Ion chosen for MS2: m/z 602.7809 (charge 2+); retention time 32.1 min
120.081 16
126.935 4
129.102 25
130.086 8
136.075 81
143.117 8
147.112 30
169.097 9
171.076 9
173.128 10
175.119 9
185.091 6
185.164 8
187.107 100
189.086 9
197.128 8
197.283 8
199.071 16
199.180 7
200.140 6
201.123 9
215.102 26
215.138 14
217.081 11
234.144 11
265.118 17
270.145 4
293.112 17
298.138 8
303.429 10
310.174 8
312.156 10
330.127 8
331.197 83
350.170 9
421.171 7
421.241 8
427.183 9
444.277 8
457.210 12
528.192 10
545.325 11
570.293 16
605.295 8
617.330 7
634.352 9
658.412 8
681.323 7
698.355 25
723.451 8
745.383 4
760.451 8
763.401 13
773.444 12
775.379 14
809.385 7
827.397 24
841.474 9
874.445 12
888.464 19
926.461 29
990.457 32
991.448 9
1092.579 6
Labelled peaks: 147.112 y1, 310.174 y2, 457.210 y3, 570.293 y4, 698.355 y5, 827.397 y6, 990.457 y7, 215.102 b2, 129.102 y1-H2O, 130.086 y1-NH3, 634.352 y5-CH4SO, 681.323 y5-NH3, 763.401 y6-CH4SO, 809.385 y6-H2O, 926.461 y7-CH4SO, 187.107 a2, 350.170 a3, 421.171 internal YEQ, 136.075 imm. Y
Top hit: DVYEQLM(+15.99)YK 99%
Mods: oxidation on M7; Elemental formula: C54H81N11O18S; Monoisotopic mass: 1203.5482 Da; Precursor mass error: -0.8 ppm; Matched intensity: 48%; Bonds covered: 7 of 8; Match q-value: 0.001; Taxon: Stylophora pistillata; Neutral mass: 1203.547 Da; Residues whose order the peaks leave open: D1-V2

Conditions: The biological material was derived from Stylophora pistillata. The study asks how two pocilloporid corals, Stylophora pistillata and Pocillopora damicornis, adjust their proteomes to ocean acidification. Colonies were kept for about two months in seawater at control (~480 ppm), moderate (~940 ppm) or high (~2800 ppm) pCO2, and whole-body tissue was analysed by label-free quantitative proteomics with three or more replicates per species and treatment. Sample conditions: material: whole body tissue; treatment: seawater pCO2 ~940 ppm; time: 62 days; medium: seawater at 28 C; method: Q Exactive HF, label-free. Proteins were proteolysed with trypsin. Fragmentation | HCD.